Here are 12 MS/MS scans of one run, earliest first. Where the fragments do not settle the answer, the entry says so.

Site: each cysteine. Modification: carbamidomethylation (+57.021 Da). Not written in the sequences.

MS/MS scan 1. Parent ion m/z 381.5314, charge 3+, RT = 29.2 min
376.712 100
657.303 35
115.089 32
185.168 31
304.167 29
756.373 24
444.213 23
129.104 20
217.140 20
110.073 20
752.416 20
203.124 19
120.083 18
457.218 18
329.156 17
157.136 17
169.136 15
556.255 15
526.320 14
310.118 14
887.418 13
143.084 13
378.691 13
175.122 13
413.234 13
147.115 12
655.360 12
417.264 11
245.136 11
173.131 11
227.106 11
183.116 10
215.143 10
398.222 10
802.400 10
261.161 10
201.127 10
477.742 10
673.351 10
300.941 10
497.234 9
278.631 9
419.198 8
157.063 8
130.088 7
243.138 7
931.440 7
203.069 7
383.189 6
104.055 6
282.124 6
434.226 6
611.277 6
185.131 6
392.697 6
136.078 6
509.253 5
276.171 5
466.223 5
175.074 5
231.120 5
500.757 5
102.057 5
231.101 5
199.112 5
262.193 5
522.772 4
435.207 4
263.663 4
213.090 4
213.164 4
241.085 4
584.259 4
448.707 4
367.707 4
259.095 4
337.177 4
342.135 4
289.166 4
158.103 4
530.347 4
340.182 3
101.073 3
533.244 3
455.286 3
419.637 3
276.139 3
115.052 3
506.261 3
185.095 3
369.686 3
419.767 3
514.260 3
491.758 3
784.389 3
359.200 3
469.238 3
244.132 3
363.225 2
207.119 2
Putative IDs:
  AAIMVTHDER [99%]
Matched intensity: 29% | Bond coverage: 8 of 9 | Organism: Brochothrix thermosphacta | Stretches of unproven order: none
Labelled peaks:
y1: 175.12
y2: 304.17
y3: 419.20
y4: 556.26
y4 2+: 278.63
y5: 657.30
y5 2+: 329.16
y6: 756.37
y6 2+: 378.69
y7: 887.42
y7 2+: 444.21
y8 2+: 500.76
b2: 143.08
y6-H2O 2+: 369.69
y7-H2O 2+: 435.21
a2: 115.09
Imm-E: 102.06
Imm-M: 104.06
Imm-H: 110.07

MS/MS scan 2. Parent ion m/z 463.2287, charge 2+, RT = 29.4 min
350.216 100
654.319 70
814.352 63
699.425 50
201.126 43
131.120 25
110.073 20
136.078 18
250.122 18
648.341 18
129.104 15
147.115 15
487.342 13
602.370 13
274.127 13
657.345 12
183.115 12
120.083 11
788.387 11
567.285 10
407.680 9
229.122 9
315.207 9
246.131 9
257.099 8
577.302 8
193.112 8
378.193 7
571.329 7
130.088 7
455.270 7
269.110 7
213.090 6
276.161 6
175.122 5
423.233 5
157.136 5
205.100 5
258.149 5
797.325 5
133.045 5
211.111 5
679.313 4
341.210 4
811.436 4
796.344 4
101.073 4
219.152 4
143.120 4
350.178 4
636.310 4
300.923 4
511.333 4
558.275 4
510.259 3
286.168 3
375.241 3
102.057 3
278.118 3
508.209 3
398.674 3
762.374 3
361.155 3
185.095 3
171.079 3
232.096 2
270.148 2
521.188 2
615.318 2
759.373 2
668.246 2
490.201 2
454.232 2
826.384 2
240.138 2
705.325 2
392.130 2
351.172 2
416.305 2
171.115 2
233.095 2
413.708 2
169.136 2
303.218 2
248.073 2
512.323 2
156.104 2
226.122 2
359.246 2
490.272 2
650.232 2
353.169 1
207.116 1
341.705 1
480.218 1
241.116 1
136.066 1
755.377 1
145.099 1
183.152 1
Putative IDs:
  HMVYGYR [90%]
Matched intensity: 9% | Bond coverage: 4 of 6 | Stretches of unproven order: Y4-Y6
Labelled peaks:
y1: 175.12
y4: 558.28
y5: 657.35
y6: 788.39
b2: 269.11
a2: 241.12
Imm-H: 110.07
Imm-Y: 136.08
Further peaks fit a co-eluting peptide: ICSGSFEK (2+), giving y1 147.12, b2 274.13, y2 276.16, y3 423.23, y4 510.26, y5 567.29, y6 654.32, y7 814.35

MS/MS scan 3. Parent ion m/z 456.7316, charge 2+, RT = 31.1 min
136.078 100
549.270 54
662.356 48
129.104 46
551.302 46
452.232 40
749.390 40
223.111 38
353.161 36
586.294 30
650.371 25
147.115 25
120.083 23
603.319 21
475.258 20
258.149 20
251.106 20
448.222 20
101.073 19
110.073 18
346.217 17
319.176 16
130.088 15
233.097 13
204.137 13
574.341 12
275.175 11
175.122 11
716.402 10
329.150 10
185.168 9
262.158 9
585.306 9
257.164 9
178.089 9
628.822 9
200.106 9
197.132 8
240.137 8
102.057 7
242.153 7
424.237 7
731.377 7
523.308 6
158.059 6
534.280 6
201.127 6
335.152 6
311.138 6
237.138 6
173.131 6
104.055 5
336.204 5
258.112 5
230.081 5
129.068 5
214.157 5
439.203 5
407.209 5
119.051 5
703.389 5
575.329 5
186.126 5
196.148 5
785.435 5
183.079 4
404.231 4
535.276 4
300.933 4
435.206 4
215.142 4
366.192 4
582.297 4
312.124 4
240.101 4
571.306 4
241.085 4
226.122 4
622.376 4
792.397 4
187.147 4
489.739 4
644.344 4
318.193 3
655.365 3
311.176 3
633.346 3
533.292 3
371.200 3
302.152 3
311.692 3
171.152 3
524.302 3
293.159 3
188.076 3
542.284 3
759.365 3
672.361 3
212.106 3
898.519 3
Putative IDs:
  YSLTESGR [99%]
Matched intensity: 33% | Bond coverage: 6 of 7 | Organism: Brochothrix thermosphacta | Stretches of unproven order: S6-G7
Labelled peaks:
y1: 175.12
y3: 319.18
y4: 448.22
y5: 549.27
y6: 662.36
y7: 749.39
b2: 251.11
y3-NH3: 302.15
y6-H2O: 644.34
y7-H2O: 731.38
y7-H2O 2+: 366.19
b2-H2O: 233.10
a2: 223.11
Imm-E: 102.06
Imm-Y: 136.08
Further peaks fit a co-eluting peptide: TNHVVVIQEAQK (3+), giving y1 147.12, y2 275.18, b3 353.16, b4 452.23, y4 475.26, b5 551.30, y5 603.32, b6 650.37, y6 716.40

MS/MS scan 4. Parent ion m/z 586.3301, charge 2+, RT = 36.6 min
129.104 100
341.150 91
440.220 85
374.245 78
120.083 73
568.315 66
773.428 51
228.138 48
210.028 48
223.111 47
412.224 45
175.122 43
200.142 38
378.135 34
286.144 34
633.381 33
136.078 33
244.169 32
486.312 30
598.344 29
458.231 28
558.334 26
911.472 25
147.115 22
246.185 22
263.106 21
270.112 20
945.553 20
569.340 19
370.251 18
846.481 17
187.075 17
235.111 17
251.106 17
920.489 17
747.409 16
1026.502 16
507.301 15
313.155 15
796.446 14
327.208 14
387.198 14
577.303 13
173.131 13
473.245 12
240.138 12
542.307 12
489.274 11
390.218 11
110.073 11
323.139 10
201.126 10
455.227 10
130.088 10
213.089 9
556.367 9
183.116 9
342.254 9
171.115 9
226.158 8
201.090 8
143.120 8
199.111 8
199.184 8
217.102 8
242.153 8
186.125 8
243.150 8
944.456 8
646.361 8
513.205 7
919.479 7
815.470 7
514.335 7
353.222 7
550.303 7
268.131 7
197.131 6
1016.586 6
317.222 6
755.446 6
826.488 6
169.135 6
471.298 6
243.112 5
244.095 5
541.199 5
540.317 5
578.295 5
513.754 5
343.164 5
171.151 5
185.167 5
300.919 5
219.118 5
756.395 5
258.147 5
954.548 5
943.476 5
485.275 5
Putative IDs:
  EGVIPVTTNNK [90%]
Matched intensity: 14% | Bond coverage: 5 of 10 | Stretches of unproven order: E1-G2, P5-V6, T7-N10
Labelled peaks:
y1: 147.12
y5: 577.30
y7: 773.43
b2: 187.08
b3: 286.14
y1-H2O: 129.10
y1-NH3: 130.09
y2-H2O: 243.15
y7-NH3: 756.40
b3-H2O: 268.13
a3: 258.15
Further peaks fit a co-eluting peptide: FDDYFGGKPK (2+), giving y2 244.17, b2 263.11, b3 378.14, y5 486.31, b4 541.20, y6 633.38, y7 796.45, y8 911.47, y9 1026.50

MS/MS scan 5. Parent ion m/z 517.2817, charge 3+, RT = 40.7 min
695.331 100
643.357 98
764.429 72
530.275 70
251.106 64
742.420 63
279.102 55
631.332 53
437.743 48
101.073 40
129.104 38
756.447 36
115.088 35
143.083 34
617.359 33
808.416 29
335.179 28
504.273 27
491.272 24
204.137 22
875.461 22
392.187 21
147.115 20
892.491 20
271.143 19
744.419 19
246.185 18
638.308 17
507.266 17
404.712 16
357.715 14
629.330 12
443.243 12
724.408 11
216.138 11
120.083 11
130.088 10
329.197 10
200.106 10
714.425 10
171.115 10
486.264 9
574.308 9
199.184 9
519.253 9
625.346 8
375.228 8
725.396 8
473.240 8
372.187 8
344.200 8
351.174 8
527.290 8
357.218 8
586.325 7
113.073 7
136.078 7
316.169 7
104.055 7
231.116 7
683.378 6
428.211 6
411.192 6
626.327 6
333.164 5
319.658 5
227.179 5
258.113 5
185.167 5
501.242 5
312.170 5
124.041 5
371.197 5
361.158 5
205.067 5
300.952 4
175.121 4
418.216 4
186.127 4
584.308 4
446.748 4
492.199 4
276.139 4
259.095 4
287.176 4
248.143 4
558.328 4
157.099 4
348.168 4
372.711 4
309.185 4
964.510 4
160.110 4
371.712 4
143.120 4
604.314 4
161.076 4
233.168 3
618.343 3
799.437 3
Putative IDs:
  SKQEIGVIGM[+15.9949]GVMGK [55%]
  SKQEIGVIGMGVM[+15.9949]GK [45%]
Organism: Brochothrix thermosphacta
Labelled peaks (best match):
y1: 147.12
y2: 204.14
y3: 335.18
y5: 491.27
y6: 638.31
y6 2+: 319.66
y7: 695.33
y7 2+: 348.17
y8: 808.42
y8 2+: 404.71
y10: 964.51
b2: 216.14
b3: 344.20
b4: 473.24
b5: 586.33
b6: 643.36
b7: 742.42
b7 2+: 371.71
y1-H2O: 129.10
y1-NH3: 130.09
y2-H2O: 186.13
y6-CH4SO: 574.31
y7-CH4SO: 631.33
y7-CH4SO 2+: 316.17
y8-CH4SO: 744.42
y8-CH4SO 2+: 372.71
b6-H2O: 625.35
b6-NH3: 626.33
b7-H2O: 724.41
b7-NH3: 725.40
a5: 558.33
a7: 714.43
internal GM[+15.9949]GV: 361.16
internal QEI: 371.20
Imm-Q: 101.07
Imm-M: 104.06
Further peaks fit a co-eluting peptide: AAQFIEEVK (2+), giving b2 143.08, y2 246.19, b3 271.14, y3 375.23, b4 418.22, y4 504.27, y5 617.36, y6 764.43, y7 892.49

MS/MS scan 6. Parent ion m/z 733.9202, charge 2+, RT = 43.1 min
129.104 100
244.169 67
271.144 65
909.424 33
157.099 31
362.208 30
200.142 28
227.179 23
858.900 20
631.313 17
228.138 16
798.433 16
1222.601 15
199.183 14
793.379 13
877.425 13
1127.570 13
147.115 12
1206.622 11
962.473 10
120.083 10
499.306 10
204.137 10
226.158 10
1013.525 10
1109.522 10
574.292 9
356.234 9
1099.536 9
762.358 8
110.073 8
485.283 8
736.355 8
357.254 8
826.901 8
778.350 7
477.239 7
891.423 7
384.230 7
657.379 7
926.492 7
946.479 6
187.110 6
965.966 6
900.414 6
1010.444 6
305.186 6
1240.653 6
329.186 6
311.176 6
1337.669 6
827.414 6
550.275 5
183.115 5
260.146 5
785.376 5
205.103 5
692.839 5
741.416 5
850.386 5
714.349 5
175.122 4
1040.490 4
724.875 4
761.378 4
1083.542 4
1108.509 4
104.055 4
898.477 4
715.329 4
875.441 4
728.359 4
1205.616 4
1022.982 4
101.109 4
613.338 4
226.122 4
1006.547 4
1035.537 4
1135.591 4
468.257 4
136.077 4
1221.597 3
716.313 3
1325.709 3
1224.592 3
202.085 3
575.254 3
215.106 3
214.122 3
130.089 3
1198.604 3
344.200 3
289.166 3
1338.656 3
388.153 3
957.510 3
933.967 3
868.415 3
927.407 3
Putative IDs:
  ILINSQGGANPLNR [90%]
Matched intensity: 11% | Bond coverage: 9 of 13 | Organism: Brochothrix thermosphacta | Stretches of unproven order: G8-N10, P11-L12
Labelled peaks:
y1: 175.12
y2: 289.17
y4: 499.31
y7: 741.42
y8: 798.43
y9: 926.49
y10: 1013.53
y11: 1127.57
y12: 1240.65
b2: 227.18
a2: 199.18

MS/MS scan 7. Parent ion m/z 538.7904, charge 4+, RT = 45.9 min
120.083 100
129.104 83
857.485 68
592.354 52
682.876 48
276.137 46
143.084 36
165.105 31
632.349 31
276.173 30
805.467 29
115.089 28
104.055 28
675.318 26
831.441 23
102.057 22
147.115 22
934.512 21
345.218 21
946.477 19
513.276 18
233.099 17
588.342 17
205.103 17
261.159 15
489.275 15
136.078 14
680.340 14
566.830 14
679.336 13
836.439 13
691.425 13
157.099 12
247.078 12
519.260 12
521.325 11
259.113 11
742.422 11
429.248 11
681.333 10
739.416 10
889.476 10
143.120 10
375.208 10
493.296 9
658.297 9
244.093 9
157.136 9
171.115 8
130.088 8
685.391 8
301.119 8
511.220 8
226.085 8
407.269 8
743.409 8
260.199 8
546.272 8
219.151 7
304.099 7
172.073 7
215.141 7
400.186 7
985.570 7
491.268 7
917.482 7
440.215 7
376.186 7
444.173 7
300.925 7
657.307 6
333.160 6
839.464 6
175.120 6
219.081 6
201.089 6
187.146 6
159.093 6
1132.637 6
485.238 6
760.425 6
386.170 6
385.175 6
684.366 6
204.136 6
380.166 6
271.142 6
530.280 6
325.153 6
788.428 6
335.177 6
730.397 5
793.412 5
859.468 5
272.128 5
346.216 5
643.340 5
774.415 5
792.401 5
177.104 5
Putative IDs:
  FQVGNELTMFKPGETKPTK [99%]
Matched intensity: 49% | Bond coverage: 12 of 18 | Organism: Brochothrix thermosphacta | Stretches of unproven order: F1-Q2, G4-N5, G13-K16, P17-T18
Labelled peaks:
y1: 147.12
y3: 345.22
y7: 760.43
y8: 857.49
y8 2+: 429.25
y9: 985.57
y9 2+: 493.30
y10: 1132.64
y10 2+: 566.83
y11 2+: 632.35
y12 2+: 682.88
y13 2+: 739.42
y16 2+: 889.48
b2: 276.14
b3: 375.21
b5: 546.27
b6: 675.32
y1-H2O: 129.10
y1-NH3: 130.09
y6-H2O: 685.39
y7-H2O: 742.42
y7-NH3: 743.41
y8-H2O: 839.46
b2-NH3: 259.11
b6-H2O: 657.31
b6-NH3: 658.30
internal VGN: 271.14
internal GNE: 301.12
internal TMF: 380.17
internal PGET: 385.18
internal VGNE: 400.19
internal PGETK: 513.28
Imm-E: 102.06
Imm-M: 104.06
Imm-F: 120.08

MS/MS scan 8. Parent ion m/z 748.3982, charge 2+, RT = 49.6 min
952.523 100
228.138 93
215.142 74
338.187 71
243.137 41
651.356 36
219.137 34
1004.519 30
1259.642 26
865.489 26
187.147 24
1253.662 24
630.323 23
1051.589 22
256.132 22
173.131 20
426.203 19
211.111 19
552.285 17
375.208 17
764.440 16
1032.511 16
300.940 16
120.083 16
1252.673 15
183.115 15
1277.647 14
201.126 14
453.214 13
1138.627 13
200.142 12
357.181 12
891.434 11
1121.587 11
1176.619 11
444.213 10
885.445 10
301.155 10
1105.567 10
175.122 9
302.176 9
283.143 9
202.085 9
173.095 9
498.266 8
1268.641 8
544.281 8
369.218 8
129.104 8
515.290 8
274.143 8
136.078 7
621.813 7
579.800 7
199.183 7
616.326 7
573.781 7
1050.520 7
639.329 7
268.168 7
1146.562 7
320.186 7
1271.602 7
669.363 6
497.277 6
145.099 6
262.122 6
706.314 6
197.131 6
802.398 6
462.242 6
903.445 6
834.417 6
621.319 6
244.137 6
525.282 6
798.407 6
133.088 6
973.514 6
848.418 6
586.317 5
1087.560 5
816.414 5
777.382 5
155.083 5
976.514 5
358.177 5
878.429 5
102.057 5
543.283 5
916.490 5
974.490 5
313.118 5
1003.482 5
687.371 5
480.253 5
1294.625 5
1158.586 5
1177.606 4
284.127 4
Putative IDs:
  LNFSEDKGITATLS [99%]
Matched intensity: 34% | Bond coverage: 10 of 13 | Stretches of unproven order: L1-N2, E5-D6, L13-S14
Labelled peaks:
y2: 219.14
y3: 320.19
y11: 1121.59
b2: 228.14
b3: 375.21
b4: 462.24
b6: 706.31
b7: 834.42
b8: 891.43
b9: 1004.52
b10: 1105.57
b12: 1277.65
b12 2+: 639.33
y2-H2O: 201.13
y3-H2O: 302.18
y11-H2O 2+: 552.29
b2-NH3: 211.11
b3-NH3: 358.18
b10-H2O: 1087.56
b10-H2O 2+: 544.28
b11-H2O: 1158.59
b11-H2O 2+: 579.80
b12-H2O: 1259.64
b12-H2O 2+: 630.32
a2: 200.14
internal TAT-H2O: 256.13
internal TAT: 274.14
internal DKG: 301.16
Imm-E: 102.06
Imm-F: 120.08

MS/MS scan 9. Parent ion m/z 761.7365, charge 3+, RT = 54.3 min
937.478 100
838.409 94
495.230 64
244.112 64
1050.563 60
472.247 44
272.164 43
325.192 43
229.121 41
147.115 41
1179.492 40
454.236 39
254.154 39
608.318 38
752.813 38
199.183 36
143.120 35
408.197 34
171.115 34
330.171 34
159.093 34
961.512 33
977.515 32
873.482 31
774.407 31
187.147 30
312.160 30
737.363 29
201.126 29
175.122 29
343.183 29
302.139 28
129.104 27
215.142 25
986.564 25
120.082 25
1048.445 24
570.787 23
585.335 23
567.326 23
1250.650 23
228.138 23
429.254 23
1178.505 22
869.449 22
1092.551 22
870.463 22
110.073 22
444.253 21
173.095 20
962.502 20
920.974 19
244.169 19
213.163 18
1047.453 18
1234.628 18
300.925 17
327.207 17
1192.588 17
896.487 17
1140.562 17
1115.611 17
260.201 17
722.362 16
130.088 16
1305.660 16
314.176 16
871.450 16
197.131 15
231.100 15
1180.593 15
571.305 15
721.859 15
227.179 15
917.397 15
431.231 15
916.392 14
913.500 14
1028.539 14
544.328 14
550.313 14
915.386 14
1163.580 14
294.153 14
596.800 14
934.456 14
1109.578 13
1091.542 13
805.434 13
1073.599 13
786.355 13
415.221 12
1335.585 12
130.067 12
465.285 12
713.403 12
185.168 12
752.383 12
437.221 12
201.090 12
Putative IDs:
  LDTLVADIHAAAGTEFNVNSPK [99%]
Matched intensity: 20% | Bond coverage: 13 of 21 | Organism: Brochothrix thermosphacta | Stretches of unproven order: L1-D2, A6-I8, G13-T14, F16-S20
Labelled peaks:
y1: 147.12
y2: 244.17
y7: 805.43
y8: 934.46
y10: 1092.55
y11: 1163.58
y12: 1234.63
y13: 1305.66
y14 2+: 721.86
y17 2+: 871.45
y18 2+: 920.97
y19 2+: 977.52
b2: 229.12
b3: 330.17
y1-H2O: 129.10
y1-NH3: 130.09
y3-NH3: 314.18
b3-H2O: 312.16
a2: 201.13
Imm-H: 110.07
Imm-F: 120.08
y14 2+ isotope: 722.36
Further peaks fit a co-eluting peptide: GVAVVIIPDDIPANK (2+), giving b3 228.14, b4 327.21, y4 429.25, y8 869.45

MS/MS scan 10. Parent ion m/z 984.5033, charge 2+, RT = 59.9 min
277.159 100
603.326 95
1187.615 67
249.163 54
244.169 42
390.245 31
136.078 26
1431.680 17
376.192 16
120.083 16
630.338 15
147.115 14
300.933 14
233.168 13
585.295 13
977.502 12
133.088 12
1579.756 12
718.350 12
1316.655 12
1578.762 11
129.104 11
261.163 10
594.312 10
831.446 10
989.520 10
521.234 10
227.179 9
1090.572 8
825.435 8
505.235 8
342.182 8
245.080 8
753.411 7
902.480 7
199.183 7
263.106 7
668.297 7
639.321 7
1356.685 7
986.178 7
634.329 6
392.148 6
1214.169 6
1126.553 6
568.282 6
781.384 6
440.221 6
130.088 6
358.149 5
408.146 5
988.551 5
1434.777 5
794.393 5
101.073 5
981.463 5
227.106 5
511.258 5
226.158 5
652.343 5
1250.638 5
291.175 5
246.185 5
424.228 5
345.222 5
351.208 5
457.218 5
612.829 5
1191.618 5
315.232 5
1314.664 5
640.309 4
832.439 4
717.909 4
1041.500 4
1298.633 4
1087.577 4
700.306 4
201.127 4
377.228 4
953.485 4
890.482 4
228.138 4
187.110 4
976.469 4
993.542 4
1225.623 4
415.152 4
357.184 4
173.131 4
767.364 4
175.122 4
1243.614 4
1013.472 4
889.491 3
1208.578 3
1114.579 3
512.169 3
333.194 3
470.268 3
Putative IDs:
  YLLFDEPTSALDPEMVK [99%]
Matched intensity: 66% | Bond coverage: 14 of 16 | Organism: Brochothrix thermosphacta | Stretches of unproven order: Y1-L2, P13-E14
Labelled peaks:
y1: 147.12
y2: 246.19
y3: 377.23
y5: 603.33
y6: 718.35
y7: 831.45
y8: 902.48
y9: 989.52
y10: 1090.57
y11: 1187.62
y11 2+: 594.31
y12: 1316.66
y13: 1431.68
y14: 1578.76
b2: 277.16
b3: 390.25
b5: 652.34
b6: 781.38
b11: 1250.64
y1-H2O: 129.10
y1-NH3: 130.09
y12-H2O: 1298.63
b5-H2O: 634.33
a2: 249.16
internal LL-CO: 199.18
internal EP: 227.11
internal LL: 227.18
internal LF-CO: 233.17
internal DE: 245.08
internal LF: 261.16
internal FD: 263.11
internal PTSA: 357.18
internal PEM: 358.15
internal LFD: 376.19
internal FDE: 392.15
internal PEMV: 457.22
internal PTSAL: 470.27
internal LFDE: 505.24
internal PTSALD: 585.30
Imm-F: 120.08
Imm-Y: 136.08
y14 isotope: 1579.76

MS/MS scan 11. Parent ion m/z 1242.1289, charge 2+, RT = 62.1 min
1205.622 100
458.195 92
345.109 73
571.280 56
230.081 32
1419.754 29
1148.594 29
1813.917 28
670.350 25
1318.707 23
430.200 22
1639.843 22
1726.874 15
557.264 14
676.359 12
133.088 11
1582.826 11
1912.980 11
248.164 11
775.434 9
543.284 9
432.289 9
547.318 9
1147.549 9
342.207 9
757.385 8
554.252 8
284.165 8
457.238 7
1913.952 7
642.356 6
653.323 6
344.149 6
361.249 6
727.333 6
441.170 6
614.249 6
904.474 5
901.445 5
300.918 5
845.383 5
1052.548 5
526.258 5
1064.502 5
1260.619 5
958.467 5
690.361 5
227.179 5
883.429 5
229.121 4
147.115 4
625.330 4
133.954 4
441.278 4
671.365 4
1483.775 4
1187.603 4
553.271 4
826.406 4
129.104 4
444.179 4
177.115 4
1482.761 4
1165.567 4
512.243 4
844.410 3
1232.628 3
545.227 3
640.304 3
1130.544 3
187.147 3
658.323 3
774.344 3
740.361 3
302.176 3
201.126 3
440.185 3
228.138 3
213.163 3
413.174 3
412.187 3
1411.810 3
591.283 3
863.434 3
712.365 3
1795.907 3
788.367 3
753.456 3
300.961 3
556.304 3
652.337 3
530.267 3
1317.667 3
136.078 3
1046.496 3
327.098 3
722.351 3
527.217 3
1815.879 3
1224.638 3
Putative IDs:
  NDDIIVSSGYTIGPFEVEDALTK [99%]
Matched intensity: 81% | Bond coverage: 20 of 22 | Stretches of unproven order: N1-D2, P14-F15
Labelled peaks:
y1: 147.12
y2: 248.16
y3: 361.25
y4: 432.29
y5: 547.32
y6: 676.36
y7: 775.43
y8: 904.47
y10: 1148.59
y11: 1205.62
y12: 1318.71
y13: 1419.75
y14: 1582.83
y15: 1639.84
y16: 1726.87
y17: 1813.92
y18: 1912.98
b2: 230.08
b3: 345.11
b4: 458.20
b5: 571.28
b6: 670.35
b7: 757.39
b8: 844.41
b9: 901.45
b10: 1064.50
y1-H2O: 129.10
y11-H2O: 1187.60
y17-H2O: 1795.91
b3-H2O: 327.10
b4-H2O: 440.19
b4-NH3: 441.17
b5-H2O: 553.27
b5-NH3: 554.25
b6-H2O: 652.34
b6-NH3: 653.32
b7-NH3: 740.36
b8-H2O: 826.41
b9-H2O: 883.43
b10-H2O: 1046.50
b11-H2O: 1147.55
b12-H2O: 1260.62
a4: 430.20
a5: 543.28
a6: 642.36
internal DI-CO: 201.13
internal IV: 213.16
internal II: 227.18
internal DI: 229.12
internal DII: 342.21
internal DDI: 344.15
internal DIIV: 441.28
internal DDII: 457.24
Imm-Y: 136.08

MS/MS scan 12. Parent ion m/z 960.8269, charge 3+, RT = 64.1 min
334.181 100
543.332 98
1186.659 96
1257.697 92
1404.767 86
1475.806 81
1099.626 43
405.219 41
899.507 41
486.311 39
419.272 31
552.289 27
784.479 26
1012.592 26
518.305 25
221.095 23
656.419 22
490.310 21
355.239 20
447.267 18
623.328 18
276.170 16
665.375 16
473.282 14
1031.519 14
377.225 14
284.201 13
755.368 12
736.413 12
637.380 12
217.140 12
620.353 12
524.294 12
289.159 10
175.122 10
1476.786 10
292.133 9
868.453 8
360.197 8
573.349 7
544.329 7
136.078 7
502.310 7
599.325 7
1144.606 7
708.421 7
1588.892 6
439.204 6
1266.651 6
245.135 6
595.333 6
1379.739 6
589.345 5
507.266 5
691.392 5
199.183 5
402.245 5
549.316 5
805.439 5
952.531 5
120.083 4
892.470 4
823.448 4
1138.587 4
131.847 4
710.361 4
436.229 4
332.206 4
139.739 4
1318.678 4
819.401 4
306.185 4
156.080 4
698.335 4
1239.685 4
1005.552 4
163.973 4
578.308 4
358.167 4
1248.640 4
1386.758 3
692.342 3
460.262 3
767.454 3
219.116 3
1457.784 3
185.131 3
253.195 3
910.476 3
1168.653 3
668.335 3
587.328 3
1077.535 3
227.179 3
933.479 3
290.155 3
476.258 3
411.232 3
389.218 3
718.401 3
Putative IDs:
  MLSFSTNEIDKEIEVLYLSEQTYK [90%]
Matched intensity: 7% | Bond coverage: 9 of 23 | Organism: Brochothrix thermosphacta | Stretches of unproven order: M1-L2, S3-E12, I13-E14, E20-Q21, T22-K24
Labelled peaks:
y3: 411.23
y5: 668.34
y6: 755.37
y7: 868.45
y8: 1031.52
y9: 1144.61
y22 2+: 1318.68
b2: 245.14
b12 2+: 698.34
b14 2+: 819.40
y21-NH3 2+: 1266.65
a2: 217.14
Imm-F: 120.08
Imm-Y: 136.08
Further peaks fit a co-eluting peptide: YGLIAFASSLDQIGPITR (2+), giving y1 175.12, b2 221.10, y2 276.17, b3 334.18, b4 447.27, y4 486.31, b5 518.31, y5 543.33, y6 656.42, b6 665.38, b7 736.41, y7 784.48, b8 823.45, y8 899.51, b9 910.48, y9 1012.59, y10 1099.63, b11 1138.59, y11 1186.66, y12 1257.70, b13 1379.74, y13 1404.77, y14 1475.81, y15 1588.89

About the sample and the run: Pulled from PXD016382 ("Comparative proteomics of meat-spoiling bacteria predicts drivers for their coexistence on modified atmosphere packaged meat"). Sample details: material: bacterial cells; medium: meat simulation medium; time: exponential growth phase. Digestion: trypsin. Instrument: Q Exactive HF-X (fragmentation by HCD).